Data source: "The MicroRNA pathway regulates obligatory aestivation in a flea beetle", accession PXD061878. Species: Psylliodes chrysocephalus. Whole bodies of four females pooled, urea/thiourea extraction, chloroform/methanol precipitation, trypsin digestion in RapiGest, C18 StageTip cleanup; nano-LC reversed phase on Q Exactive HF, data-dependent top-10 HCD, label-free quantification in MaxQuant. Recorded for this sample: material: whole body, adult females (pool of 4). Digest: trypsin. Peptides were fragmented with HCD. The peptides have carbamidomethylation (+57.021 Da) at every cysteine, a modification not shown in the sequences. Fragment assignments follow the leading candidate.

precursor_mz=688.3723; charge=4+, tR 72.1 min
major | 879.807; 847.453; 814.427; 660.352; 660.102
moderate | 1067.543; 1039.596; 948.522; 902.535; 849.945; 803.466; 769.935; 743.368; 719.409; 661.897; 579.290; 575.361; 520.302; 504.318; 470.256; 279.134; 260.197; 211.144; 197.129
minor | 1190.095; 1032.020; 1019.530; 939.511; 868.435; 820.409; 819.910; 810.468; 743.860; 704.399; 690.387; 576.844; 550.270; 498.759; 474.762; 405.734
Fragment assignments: 197.129 int PV | 211.144 b2 | 260.197 y2 | 504.318 y4 | 520.302 y9++ | 575.361 y5 | 576.844 y10++ | 660.102 y23++++ | 660.352 y23++++ M+1 | 661.897 y12++ | 690.387 y6 | 719.409 y13++ | 743.368 b13++ | 769.935 y14++ | 803.466 y7 | 814.427 y21+++ | 847.453 y22+++ | 849.945 y15++ | 879.807 y23+++ | 902.535 y8 | 1039.596 y9
Peptide: IPVFRPNVECTN(deam)GIIHVIDAPFLK
Assignment confidence: secure
Other candidates: none close
Mods: deamidation on N12
Molecular formula: C127H200N32O34S
Bonds covered: 16 of 23
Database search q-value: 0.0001
From protein: FAS1 domain-containing protein (PSYICH_LOCUS11310, A0A9P0D619)
Protein positions: 529-552
Organism: Psylliodes chrysocephalus
Measured neutral mass: 2749.460 Da